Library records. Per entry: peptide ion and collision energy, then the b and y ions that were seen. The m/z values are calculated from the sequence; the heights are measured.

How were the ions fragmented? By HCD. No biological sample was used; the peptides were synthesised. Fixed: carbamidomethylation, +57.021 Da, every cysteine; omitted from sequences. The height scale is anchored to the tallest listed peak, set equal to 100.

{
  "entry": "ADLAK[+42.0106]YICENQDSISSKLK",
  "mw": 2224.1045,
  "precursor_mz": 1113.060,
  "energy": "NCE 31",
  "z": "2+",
  "mz": [260.20, 300.16, 371.19, 388.29, 475.32, 541.30, 562.36, 704.36, 762.47, 842.91, 877.50, 927.97, 1005.56, 1020.03, 1119.60, 1248.64, 1408.67, 1521.76, 1684.82],
  "y": [18, 63, 31, 7, 12, 47, 38, 29, 40, 7, 22, 10, 9, 8, 38, 23, 100, 58, 58],
  "label": ["y2", "b3", "b4", "y3", "y4", "b5", "y5", "b6", "y7", "y14²⁺", "y8", "y15²⁺", "y9", "y17²⁺", "y10", "y11", "y12", "y13", "y14"]
}

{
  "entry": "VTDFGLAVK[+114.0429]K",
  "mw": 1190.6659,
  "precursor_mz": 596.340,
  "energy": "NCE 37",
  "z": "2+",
  "mz": [147.11, 201.12, 316.15, 389.25, 438.77, 488.32, 520.24, 559.36, 672.44, 704.36, 729.46, 876.53, 991.56, 1092.60],
  "y": [8, 26, 21, 100, 2, 41, 2, 56, 22, 3, 58, 28, 29, 15],
  "label": ["y1", "b2", "b3", "y2", "y7²⁺", "y3", "b5", "y4", "y5", "b7", "y6", "y7", "y8", "y9"]
}

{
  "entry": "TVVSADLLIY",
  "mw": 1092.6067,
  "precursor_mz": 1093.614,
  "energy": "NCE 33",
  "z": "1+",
  "mz": [201.12, 295.17, 300.19, 458.26, 573.29, 686.37, 799.46],
  "y": [80, 7, 50, 24, 100, 54, 20],
  "label": ["b2", "y2", "b3", "b5", "b6", "b7", "b8"]
}

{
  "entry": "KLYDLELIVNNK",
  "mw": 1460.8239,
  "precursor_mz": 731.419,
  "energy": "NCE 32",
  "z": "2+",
  "mz": [147.11, 242.19, 261.16, 375.20, 405.25, 474.27, 520.28, 587.35, 633.36, 700.44, 762.40, 829.48, 875.49, 942.56, 988.57, 1057.59, 1087.64, 1201.68, 1220.65, 1315.73, 1333.74],
  "y": [21, 31, 55, 88, 21, 100, 33, 40, 21, 38, 36, 38, 74, 40, 60, 45, 29, 7, 95, 2, 36],
  "label": ["y1", "b2", "y2", "y3", "b3", "y4", "b4", "y5", "b5", "y6", "b6", "y7", "b7", "y8", "b8", "y9", "b9", "b10", "y10", "b11", "y11"]
}

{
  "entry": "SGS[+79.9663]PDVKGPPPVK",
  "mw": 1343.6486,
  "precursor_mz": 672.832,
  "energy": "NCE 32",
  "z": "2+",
  "mz": [145.06, 147.11, 246.18, 312.06, 343.23, 411.27, 440.29, 517.31, 524.14, 537.34, 594.36, 600.80, 722.46, 821.52, 936.55, 1033.60, 1198.55],
  "y": [4, 28, 6, 9, 14, 11, 16, 100, 10, 18, 56, 8, 33, 34, 7, 34, 4],
  "label": ["b2", "y1", "y2", "b3", "y3", "y8²⁺", "y4", "y10²⁺", "b5", "y5", "y6", "y11²⁺", "y7", "y8", "y9", "y10", "b12"]
}

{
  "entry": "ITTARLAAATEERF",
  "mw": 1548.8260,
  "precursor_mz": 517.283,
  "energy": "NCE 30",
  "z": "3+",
  "mz": [215.14, 322.19, 341.16, 451.23, 543.32, 580.27, 582.31, 617.83, 656.41, 668.35, 681.32, 718.88, 727.45, 752.36, 798.48, 823.39, 869.52],
  "y": [13, 3, 3, 12, 1, 9, 2, 8, 1, 100, 11, 90, 2, 6, 4, 5, 3],
  "label": ["b2", "y2", "y5²⁺", "y3", "b5", "y4", "y10²⁺", "y11²⁺", "b6", "y12²⁺", "y5", "y13²⁺", "b7", "y6", "b8", "y7", "b9"]
}